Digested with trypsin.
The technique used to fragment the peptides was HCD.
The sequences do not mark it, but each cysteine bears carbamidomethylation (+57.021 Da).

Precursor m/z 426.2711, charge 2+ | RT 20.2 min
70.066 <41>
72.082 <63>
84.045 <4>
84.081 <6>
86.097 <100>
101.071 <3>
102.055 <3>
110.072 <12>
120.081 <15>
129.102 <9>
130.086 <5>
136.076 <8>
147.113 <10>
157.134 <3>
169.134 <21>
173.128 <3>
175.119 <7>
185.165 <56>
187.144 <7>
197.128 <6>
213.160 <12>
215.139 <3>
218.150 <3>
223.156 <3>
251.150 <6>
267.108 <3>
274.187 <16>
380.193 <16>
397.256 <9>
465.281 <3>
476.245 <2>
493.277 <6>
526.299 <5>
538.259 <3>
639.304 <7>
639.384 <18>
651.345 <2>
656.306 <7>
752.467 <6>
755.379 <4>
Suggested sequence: VILEHLK 98%
Chemical formula: C40H70N10O10
Calculated mass: 850.5276 Da
Mass error: +0.0 ppm
Explained intensity: 68%
Cleavages seen: 5 of 6
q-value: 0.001
Neutral mass: 850.528 Da
Order not fixed by the main ion series: H5-L6
Fragment assignments:
70.066 <41> <?>
72.082 <63> <imm(V)>
84.045 <4> <imm(E-H2O)>
84.081 <6> <imm(K-NH3)>
86.097 <100> <imm(L/I)>
101.071 <3> <?>
102.055 <3> <imm(E)>
110.072 <12> <imm(H)>
120.081 <15> <?>
129.102 <9> <y1-H2O+>
130.086 <5> <y1-NH3+>
136.076 <8> <?>
147.113 <10> <y1+>
157.134 <3> <?>
169.134 <21> <?>
173.128 <3> <?>
175.119 <7> <?>
185.165 <56> <a2+>
187.144 <7> <?>
197.128 <6> <?>
213.160 <12> <b2+>
215.139 <3> <?>
218.150 <3> <?>
223.156 <3> <internal HL-CO>
251.150 <6> <internal HL>
267.108 <3> <internal EH>
274.187 <16> <?>
380.193 <16> <internal LEH>
397.256 <9> <y3+>
465.281 <3> <?>
476.245 <2> <?>
493.277 <6> <internal ILEH>
526.299 <5> <y4+>
538.259 <3> <?>
639.304 <7> <?>
639.384 <18> <y5+>
651.345 <2> <?>
656.306 <7> <?>
752.467 <6> <y6+>
755.379 <4> <?>